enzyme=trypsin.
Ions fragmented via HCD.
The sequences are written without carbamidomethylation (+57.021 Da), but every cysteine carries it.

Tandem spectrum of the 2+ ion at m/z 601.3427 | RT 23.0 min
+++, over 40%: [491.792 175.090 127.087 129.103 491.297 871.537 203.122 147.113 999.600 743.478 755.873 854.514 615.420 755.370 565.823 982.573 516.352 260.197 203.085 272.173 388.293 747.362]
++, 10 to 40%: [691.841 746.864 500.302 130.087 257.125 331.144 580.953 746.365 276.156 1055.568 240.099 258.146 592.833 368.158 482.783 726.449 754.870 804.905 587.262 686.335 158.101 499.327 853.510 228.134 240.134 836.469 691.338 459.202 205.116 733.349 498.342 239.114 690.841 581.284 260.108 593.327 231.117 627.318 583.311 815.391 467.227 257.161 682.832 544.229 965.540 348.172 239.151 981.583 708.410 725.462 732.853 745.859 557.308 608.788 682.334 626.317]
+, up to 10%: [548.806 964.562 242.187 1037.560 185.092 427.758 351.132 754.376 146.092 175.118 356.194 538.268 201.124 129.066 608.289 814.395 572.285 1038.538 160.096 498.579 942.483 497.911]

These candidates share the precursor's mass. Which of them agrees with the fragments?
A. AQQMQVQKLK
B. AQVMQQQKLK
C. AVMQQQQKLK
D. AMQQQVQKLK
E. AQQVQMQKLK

AMQQQVQKLK, option D.

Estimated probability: 0.99
Labelled peaks:
147.113	y1
260.197	y2
388.293	y3
516.352	y4
615.420	y5
743.478	y6
871.537	y7
999.600	y8
500.302	y8++
565.823	y9++
203.085	b2
331.144	b3
459.202	b4
587.262	b5
686.335	b6
814.395	b7
942.483	b8
1055.568	b9
129.103	y1-H2O
130.087	y1-NH3
242.187	y2-H2O
498.342	y4-H2O
499.327	y4-NH3
726.449	y6-NH3
854.514	y7-NH3
427.758	y7-NH3++
982.573	y8-NH3
491.792	y8-NH3++
557.308	y9-NH3++
1037.560	b9-H2O
1038.538	b9-NH3
175.090	a2
592.833	precursor-NH3++
228.134	int. QV
257.125	int. QQ
257.161	int. QK
260.108	int. MQ
356.194	int. QQV